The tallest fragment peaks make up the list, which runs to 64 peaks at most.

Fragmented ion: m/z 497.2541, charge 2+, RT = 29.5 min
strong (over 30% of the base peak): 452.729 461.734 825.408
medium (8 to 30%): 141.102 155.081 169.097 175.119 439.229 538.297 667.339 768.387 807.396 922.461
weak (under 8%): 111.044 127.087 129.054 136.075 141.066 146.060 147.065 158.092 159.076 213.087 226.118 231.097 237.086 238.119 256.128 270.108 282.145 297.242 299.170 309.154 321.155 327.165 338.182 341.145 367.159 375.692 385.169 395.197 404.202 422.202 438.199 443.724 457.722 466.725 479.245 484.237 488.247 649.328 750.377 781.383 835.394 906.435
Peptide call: APGTEVTYR
How sure: very high, 99%
Close rivals: none found
Molecular formula: C43H68N12O15
Mass error: +0.9 ppm
From protein: Interleukin-12 receptor subunit beta-1 (IL12RB1, P42701)
Protein's organism: Homo sapiens
Precursor neutral mass: 992.494 Da
Stretches of unproven order: none
Fragment assignments:
127.087  int. PG-CO
136.075  immonium Y
141.066  int. GT-H2O
141.102  a2
155.081  int. PG
158.092  y1-NH3
159.076  int. GT
169.097  b2
175.119  y1
213.087  int. TE-H2O
226.118  b3
231.097  int. TE
238.119  int. PGT-H2O
256.128  int. PGT
299.170  a4
309.154  b4-H2O
321.155  y2-NH3
327.165  b4
338.182  y2
375.692  y6-H2O 2+
385.169  int. PGTE
404.202  y7-H2O 2+
422.202  y3-NH3
438.199  b5-H2O
439.229  y3
452.729  y8-H2O 2+
461.734  y8 2+
484.237  int. PGTEV
488.247  prec-H2O 2+
538.297  y4
649.328  y5-H2O
667.339  y5
750.377  y6-H2O
768.387  y6
807.396  y7-H2O
825.408  y7
922.461  y8

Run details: This sample is of Homo sapiens origin. Note that fragmentation was by HCD.